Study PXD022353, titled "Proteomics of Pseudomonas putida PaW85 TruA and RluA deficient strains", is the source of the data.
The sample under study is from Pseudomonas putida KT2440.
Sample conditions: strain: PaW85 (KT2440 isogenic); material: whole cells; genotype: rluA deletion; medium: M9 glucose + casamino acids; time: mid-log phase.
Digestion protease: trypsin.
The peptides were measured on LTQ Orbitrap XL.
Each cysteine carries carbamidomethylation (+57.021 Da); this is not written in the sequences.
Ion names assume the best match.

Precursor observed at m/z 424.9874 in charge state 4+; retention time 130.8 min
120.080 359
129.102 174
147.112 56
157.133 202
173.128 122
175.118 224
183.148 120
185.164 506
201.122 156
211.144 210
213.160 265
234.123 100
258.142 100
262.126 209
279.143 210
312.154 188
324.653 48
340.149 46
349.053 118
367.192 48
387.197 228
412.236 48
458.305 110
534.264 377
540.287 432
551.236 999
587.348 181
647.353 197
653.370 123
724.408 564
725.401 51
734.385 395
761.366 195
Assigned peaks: {"y1-H2O": 129.10, "y1": 147.11, "y2-NH3": 258.14, "b5^2+": 324.65, "y5": 540.29, "b4": 551.24, "y6": 653.37, "y7": 724.41, "b6": 761.37}
Rank 1: ARYCPLLVAIGAHQK (prob. 0.99)
Molecular formula: C76H125N23O19S
Theoretical neutral mass: 1695.9243 Da
Explained intensity: 37%
Cleavages seen: 7 of 14
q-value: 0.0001
Protein match: Imelysin-like domain-containing protein (PP_0909, Q88PE1)
Protein's organism: Pseudomonas putida
Observed mass: 1695.920 Da
Order taken from the database: A1-C4, L7-V8, G11-Q14